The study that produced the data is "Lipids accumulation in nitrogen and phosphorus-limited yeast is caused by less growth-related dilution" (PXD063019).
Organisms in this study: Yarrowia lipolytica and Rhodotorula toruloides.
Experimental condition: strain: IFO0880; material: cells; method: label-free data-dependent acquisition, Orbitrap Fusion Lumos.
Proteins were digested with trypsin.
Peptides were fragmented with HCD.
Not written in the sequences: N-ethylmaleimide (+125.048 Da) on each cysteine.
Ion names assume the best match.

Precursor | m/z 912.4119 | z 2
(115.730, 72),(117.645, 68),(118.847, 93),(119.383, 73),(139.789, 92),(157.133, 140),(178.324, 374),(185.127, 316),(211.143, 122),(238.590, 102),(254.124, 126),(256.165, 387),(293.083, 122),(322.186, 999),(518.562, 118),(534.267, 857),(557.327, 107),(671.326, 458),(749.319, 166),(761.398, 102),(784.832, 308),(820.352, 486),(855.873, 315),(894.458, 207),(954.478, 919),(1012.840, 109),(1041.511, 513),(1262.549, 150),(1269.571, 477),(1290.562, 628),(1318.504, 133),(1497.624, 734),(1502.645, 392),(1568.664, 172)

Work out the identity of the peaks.
m/z 322.186: y(2) +FR
m/z 534.267: y(4) +PD
m/z 671.326: y(5) +H
m/z 954.478: y(8) +PSV
m/z 1041.511: y(9) +S
m/z 1269.571: y(10) +C
m/z 1497.624: y(11) +C
m/z 749.319: y(11)^2
m/z 1568.664: y(12) +A
m/z 784.832: y(12)^2
m/z 820.352: y(13)^2 +A
m/z 855.873: y(14)^2 +A
m/z 185.127: b(2) +IA
m/z 256.165: b(3) +A
m/z 1290.562: b(11)
m/z 1502.645: b(13) +PD
m/z 157.133: a(2)

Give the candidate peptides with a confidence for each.
1) IAAACCSPSVHPDFR (99%)

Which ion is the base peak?
That peak, m/z 322.186, is y(2): the last 2 residues (FR), charge 1+.

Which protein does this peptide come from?
3-hydroxyisobutyryl-CoA hydrolase (FGENESH: predicted gene_7.106, A0A0K3CH59, Rhodotorula toruloides), residues 385 to 399; the same sequence is also encoded elsewhere (other genes: 1).

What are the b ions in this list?
b2, b3, b11 and b13.